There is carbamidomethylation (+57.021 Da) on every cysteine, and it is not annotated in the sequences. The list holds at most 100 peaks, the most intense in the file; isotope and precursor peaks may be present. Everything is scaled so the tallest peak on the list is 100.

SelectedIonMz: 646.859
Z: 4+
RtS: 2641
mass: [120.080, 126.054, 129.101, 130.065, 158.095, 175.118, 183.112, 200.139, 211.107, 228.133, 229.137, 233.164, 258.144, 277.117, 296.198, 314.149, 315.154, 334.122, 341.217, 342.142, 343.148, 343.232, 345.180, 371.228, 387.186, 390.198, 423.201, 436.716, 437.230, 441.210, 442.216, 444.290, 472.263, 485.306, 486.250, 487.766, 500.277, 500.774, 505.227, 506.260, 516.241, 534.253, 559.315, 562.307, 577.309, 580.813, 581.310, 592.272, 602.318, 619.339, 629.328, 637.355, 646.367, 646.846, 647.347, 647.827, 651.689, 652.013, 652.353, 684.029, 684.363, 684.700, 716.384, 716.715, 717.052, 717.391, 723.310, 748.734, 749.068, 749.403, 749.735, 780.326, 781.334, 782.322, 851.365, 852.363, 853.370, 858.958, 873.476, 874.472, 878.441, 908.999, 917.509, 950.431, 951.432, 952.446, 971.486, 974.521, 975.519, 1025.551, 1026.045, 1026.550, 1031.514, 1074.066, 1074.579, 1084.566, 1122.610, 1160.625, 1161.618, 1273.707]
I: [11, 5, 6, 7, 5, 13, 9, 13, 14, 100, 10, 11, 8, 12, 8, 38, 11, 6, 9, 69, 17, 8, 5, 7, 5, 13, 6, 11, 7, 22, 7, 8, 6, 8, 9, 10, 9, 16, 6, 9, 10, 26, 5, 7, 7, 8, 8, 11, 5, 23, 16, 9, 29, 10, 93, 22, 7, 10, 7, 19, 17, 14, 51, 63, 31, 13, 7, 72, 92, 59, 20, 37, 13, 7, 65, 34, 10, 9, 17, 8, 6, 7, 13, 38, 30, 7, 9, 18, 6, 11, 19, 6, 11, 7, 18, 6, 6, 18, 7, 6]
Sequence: INIPPPHVTNEVISVTGEKDGVLR, 99%
Mods: none
Calculated mass: 2583.4021 Da
Explained intensity: 46%
Cleavages seen: 13 of 23
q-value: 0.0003
Observed mass: 2583.407 Da
Marked peaks:
228.13 → b2
749.07 → y21^3+ isotope
748.73 → y21^3+
716.72 → y20^3+ isotope
749.40 → y21^3+ 2nd isotope
716.38 → y20^3+
717.05 → y20^3+ 2nd isotope
749.74 → y21^3+ 3rd isotope
684.03 → y19^3+
1026.05 → y19^2+ isotope
974.52 → y9
1160.63 → y11
684.36 → y19^3+ isotope
873.48 → y8
684.70 → y19^3+ 2nd isotope
211.11 → b2-NH3
200.14 → a2
175.12 → y1
717.39 → y20^3+ 3rd isotope
1025.55 → y19^2+
487.77 → y9^2+
229.14 → b2 isotope
341.22 → b3
637.36 → y12^2+
858.96 → y16^2+
258.14 → VTG internal
874.47 → y8 isotope
580.81 → y11^2+
581.31 → y11^2+ isotope
444.29 → y4
1074.07 → y20^2+
651.69 → y18^3+
1161.62 → y11 isotope
1122.61 → y21^2+
1026.55 → y19^2+ 2nd isotope
1273.71 → y12
975.52 → y9 isotope
559.32 → y5
387.19 → VTGE internal
158.10 → y1-NH3

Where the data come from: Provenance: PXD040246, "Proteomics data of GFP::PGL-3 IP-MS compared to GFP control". Taxon: Caenorhabditis elegans. The sample: material: embryos; treatment: heat stress (26 °C); extract: GFP-Trap immunoprecipitation. The protease used was trypsin. The instrument was Orbitrap Exploris 480, and the fragmentation method was HCD.